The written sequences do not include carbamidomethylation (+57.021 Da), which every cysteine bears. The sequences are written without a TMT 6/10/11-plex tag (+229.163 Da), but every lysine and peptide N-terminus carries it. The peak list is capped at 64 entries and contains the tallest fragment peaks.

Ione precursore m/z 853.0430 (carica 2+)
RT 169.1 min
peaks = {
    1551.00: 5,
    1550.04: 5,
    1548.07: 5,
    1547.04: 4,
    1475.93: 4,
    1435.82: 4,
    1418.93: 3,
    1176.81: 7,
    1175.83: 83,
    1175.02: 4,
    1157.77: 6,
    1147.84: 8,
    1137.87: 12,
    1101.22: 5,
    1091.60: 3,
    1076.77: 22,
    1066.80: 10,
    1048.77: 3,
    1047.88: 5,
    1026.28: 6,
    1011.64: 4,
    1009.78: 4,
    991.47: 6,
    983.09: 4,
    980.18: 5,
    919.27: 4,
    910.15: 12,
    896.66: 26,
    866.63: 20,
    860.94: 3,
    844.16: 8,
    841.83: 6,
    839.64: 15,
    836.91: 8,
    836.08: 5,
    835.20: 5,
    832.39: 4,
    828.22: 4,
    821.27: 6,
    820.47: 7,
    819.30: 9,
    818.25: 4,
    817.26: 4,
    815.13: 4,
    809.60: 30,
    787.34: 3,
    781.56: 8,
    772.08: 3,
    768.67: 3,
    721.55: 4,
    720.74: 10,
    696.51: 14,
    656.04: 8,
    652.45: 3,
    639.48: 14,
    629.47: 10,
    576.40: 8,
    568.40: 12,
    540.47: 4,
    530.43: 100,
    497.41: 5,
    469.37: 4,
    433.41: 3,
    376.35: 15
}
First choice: GPLAAGLGPLVPGK [99%]
Mods: only the fixed ones; Error: +0.6 ppm; Cleavages seen: 11 of 13; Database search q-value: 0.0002; Protein: Transcription factor MafG (MAFG, O15525); Protein positions: 131-144; Precursor neutral mass: 1704.071 Da; Stretches of unproven order: P2-L3, P9-L10
Interpreted peaks:
376.35	y1
433.41	y2
469.37	a3
497.41	b3
530.43	y3
540.47	a4
568.40	b4
629.47	y4
639.48	b5
696.51	b6
781.56	a7
809.60	b7
839.64	y6
844.16	precursor-H2O²⁺
866.63	b8
896.66	y7
1009.78	y8
1066.80	y9
1076.77	b10
1137.87	y10
1147.84	a11
1157.77	b11-H2O
1175.83	b11
1176.81	b11+i
1418.93	y13

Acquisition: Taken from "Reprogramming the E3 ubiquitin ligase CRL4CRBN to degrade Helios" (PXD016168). Species of origin: Homo sapiens. Conditions of this sample: run type: fraction series; strain: Jurkat; material: cells; health: T-cell acute lymphoblastic leukemia cell line; time: 4 hours; tmt channels: vehicle (DMSO) x3, ALV1 1 µM, ALV2 1 µM; fraction: 16. Enzymatic digestion was performed using trypsin. Peptides were fragmented with CID and the spectra were recorded on Orbitrap Fusion Lumos. Low-resolution MS/MS; allow 0.5 m/z on fragment masses.